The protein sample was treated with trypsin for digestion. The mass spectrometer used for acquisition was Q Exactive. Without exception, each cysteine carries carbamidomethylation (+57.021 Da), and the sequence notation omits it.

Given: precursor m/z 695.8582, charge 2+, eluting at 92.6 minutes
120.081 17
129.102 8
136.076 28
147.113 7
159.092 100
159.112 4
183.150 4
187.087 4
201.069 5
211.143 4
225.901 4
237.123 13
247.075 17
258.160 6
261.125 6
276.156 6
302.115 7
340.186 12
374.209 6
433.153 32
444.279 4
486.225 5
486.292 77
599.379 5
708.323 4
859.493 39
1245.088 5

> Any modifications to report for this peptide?
Negative.

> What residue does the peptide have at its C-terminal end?
The residue is lysine (K).

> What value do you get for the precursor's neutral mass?
A neutral mass of 1389.702 Da follows from (m/z − 1.00728) × 2.

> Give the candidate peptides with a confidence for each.
MDWVPYIPLEK
Assignment confidence: almost certain

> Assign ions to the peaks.
129.10 = y1-H2O | 136.08 = immonium Y | 147.11 = y1 | 159.09 = immonium W | 183.15 = IP-CO internal | 211.14 = IP internal | 247.08 = b2 | 261.13 = PY internal | 276.16 = y2 | 302.12 = DW internal | 340.19 = PLE internal | 374.21 = PYI internal | 433.15 = b3 | 486.29 = y4 | 599.38 = y5 | 859.49 = y7

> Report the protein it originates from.
Uncharacterized protein (LOC101248476, A0A3Q7G5Q7), residues 196 to 206.

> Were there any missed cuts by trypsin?
Count: 0.

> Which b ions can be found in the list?
b2 and b3.

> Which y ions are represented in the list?
y1, y2, y4, y5 and y7.